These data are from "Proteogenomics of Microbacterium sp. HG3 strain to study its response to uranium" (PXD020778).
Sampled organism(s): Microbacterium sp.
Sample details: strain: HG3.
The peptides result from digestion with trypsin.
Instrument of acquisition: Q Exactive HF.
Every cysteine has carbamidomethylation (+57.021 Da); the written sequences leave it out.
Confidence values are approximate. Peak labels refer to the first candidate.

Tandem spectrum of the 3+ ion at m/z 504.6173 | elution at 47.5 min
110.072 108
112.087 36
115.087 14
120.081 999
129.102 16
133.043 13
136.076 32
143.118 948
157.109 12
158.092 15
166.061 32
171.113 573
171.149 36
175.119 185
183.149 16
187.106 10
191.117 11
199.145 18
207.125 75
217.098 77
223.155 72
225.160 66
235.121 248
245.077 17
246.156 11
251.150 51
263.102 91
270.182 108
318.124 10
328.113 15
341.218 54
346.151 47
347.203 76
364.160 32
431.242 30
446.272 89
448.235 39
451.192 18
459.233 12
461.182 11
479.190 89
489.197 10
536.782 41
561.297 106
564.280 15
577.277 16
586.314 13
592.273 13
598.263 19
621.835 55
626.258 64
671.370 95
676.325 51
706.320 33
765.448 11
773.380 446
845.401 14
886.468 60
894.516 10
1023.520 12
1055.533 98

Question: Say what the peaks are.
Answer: 175.119 -> y1, 448.235 -> y3, 577.277 -> y4, 706.320 -> y5, 536.782 -> y8(2+), 586.314 -> y9(2+), 621.835 -> y10(2+), 671.370 -> y11(2+), 171.113 -> b2, 270.182 -> b3, 341.218 -> b4, 157.109 -> y1-H2O, 158.092 -> y1-NH3, 318.124 -> y2-NH3, 845.401 -> y6-NH3, 1055.533 -> y8-NH3, 143.118 -> a2, 171.149 -> internal VV-CO, 199.145 -> internal VV, 112.087 -> R-NH3 immonium, 133.043 -> C(cam) immonium

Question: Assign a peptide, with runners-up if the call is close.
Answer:
1) AVVAVPLREELCR, probability 99%

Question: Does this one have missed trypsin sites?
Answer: The enzyme failed to cut after R8, giving a count of 1.